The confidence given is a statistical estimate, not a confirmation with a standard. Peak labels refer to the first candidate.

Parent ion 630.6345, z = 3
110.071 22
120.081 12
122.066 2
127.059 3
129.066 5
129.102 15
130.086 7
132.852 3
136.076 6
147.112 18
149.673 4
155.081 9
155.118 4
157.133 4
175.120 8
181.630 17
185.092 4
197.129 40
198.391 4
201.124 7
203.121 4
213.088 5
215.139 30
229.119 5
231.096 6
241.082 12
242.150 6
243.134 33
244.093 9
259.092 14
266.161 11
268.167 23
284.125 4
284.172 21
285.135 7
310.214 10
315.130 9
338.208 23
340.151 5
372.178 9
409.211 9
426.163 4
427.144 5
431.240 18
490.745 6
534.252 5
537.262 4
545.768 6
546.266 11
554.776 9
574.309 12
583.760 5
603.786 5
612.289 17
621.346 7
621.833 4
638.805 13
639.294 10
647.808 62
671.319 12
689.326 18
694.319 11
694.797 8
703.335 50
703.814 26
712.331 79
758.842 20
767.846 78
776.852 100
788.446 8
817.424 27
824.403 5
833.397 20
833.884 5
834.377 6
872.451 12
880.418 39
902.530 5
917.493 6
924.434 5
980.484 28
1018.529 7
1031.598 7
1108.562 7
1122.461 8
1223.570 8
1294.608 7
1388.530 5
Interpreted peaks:
y1 +K	147.112
y2 +H	284.172
y3 +F	431.240
y5 +EE	689.326
y6 +K	817.424
y6 2+	409.211
y7 +Y	980.484
y7 2+	490.745
y8 2+ +Q	554.776
y9 +D	1223.570
y9 2+	612.289
y10 +A	1294.608
y10 2+	647.808
y11 2+ +E	712.331
y12 2+ +E	776.852
y13 2+ +I	833.397
b3 +(-17.03)-QII	338.208
y1-H2O	129.102
y1-NH3	130.086
y2-H2O	266.161
y5-H2O	671.319
y8-H2O 2+	545.768
y8-NH3 2+	546.266
y10-H2O 2+	638.805
y10-NH3 2+	639.294
y11-NH3 2+	703.814
y12-H2O 2+	767.846
a2	197.129
a3	310.214
internal IE-CO	215.139
internal EE-CO	231.096
internal EE-H2O	241.082
internal IE	243.134
internal DQ	244.093
internal EE	259.092
internal FH	285.135
internal ADQ	315.130
internal IEE	372.178
H immonium	110.071
F immonium	120.081
Y immonium	136.076
Proposed peptides:
1. (-17.03)-QIIEEADQYKEEFHK: 99%
Precursor error: -1.4 ppm; Explained intensity: 69%; Cleavages seen: 12 of 14; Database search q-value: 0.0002; Precursor neutral mass: 1888.882 Da; Order not shown by the fragments: Q1-I2

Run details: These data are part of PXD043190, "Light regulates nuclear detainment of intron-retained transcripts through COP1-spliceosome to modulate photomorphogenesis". Organism: Arabidopsis thaliana. The peptides come from proteins digested with trypsin. These are HCD spectra acquired on Orbitrap Fusion.